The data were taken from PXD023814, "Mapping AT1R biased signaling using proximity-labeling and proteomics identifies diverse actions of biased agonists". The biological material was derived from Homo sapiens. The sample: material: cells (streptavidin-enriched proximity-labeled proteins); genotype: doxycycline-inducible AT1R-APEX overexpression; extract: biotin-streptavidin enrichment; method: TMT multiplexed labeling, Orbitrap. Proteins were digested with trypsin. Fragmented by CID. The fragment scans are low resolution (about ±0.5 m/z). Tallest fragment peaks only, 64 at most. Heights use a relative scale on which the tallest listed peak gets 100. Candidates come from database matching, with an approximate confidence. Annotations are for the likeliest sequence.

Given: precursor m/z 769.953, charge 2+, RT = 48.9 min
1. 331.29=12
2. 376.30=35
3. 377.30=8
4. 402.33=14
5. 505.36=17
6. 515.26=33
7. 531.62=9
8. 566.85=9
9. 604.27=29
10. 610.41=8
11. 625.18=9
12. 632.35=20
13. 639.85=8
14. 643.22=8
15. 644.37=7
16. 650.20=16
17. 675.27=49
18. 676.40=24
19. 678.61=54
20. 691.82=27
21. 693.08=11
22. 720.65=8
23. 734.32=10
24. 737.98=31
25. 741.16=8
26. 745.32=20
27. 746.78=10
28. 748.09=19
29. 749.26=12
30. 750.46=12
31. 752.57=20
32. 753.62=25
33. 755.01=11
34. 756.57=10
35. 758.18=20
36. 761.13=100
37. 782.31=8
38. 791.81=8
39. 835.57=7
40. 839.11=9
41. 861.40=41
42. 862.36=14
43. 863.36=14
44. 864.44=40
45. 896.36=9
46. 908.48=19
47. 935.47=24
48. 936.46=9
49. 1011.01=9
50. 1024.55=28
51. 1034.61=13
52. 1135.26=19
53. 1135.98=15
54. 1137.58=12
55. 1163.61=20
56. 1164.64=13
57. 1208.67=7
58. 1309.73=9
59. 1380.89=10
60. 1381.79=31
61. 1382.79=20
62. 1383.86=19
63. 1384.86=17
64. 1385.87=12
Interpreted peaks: {"b1": 331.29, "y1": 376.30, "y1 isotope": 377.30, "b2": 402.33, "y2": 505.36, "b3": 515.26, "y3": 604.27, "y4": 675.27, "y4 isotope": 676.40, "p-H2O++": 761.13, "y5": 861.40, "y5 isotope": 862.36, "b5": 864.44, "b6": 935.47, "b6 isotope": 936.46, "y6": 1024.55, "b7": 1034.61, "y7": 1137.58, "b8": 1163.61, "b8 isotope": 1164.64, "y8": 1208.67}
Best candidate: (tmt)-TALYWAVEK(tmt)
Reliability: near certain, 99%
Modifications: a TMT 6/10/11-plex tag on the N-terminus and a TMT 6/10/11-plex tag on K9
Bond coverage: 8 of 8
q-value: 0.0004
Source protein: Kinase D-interacting substrate of 220 kDa (KIDINS220, Q9ULH0)
Location: 304-312
Taxon: Homo sapiens